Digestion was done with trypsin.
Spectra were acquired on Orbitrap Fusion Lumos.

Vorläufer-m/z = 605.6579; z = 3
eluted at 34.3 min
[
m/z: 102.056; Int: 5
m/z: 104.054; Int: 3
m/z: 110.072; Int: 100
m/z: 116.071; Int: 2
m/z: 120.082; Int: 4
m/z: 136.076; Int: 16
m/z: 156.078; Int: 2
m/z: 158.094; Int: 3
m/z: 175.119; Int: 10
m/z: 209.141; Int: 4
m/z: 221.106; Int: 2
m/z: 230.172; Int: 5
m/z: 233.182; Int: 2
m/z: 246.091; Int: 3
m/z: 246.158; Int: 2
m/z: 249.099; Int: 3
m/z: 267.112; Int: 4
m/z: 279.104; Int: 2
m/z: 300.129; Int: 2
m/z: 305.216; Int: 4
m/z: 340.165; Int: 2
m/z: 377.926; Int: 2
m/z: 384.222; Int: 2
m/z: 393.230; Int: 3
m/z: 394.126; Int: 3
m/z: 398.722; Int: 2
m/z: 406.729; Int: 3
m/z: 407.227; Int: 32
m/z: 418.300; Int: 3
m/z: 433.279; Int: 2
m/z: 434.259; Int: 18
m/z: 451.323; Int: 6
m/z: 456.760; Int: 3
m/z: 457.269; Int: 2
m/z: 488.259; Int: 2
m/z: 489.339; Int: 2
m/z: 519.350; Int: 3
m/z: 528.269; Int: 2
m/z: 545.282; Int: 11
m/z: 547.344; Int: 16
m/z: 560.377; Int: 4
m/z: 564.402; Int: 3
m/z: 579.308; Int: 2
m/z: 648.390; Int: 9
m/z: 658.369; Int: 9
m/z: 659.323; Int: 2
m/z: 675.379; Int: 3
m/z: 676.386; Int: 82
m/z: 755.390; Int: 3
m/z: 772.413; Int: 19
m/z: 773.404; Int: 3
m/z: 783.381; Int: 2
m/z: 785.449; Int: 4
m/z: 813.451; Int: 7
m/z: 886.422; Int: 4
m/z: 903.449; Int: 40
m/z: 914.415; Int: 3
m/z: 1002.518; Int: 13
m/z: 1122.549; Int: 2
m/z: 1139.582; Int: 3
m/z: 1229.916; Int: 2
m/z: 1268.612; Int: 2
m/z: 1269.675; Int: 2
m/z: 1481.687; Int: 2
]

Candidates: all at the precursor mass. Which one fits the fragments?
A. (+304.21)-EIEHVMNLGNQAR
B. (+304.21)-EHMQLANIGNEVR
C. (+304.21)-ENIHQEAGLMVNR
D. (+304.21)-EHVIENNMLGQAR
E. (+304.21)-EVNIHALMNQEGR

A. b and y ions matched: 17 for A, 2 for B, 3 for C, 5 for D and 2 for E.

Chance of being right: 0.99
Ions assigned: 102.056 -> Imm-E; 104.054 -> Imm-M; 110.072 -> Imm-H; 158.094 -> y1-NH3; 175.119 -> y1; 246.091 -> int. MN; 246.158 -> y2; 249.099 -> int. EH-H2O; 267.112 -> int. EH; 305.216 -> intact tag; 407.227 -> b4++; 434.259 -> b1; 456.760 -> b5++; 488.259 -> y4; 519.350 -> a2; 545.282 -> y5; 547.344 -> b2; 579.308 -> b7++; 648.390 -> a3; 658.369 -> y6; 676.386 -> b3; 755.390 -> y7-NH3; 772.413 -> y7; 785.449 -> a4; 813.451 -> b4; 886.422 -> y8-NH3; 903.449 -> y8; 1002.518 -> y9; 1122.549 -> y10-NH3; 1139.582 -> y10; 1268.612 -> y11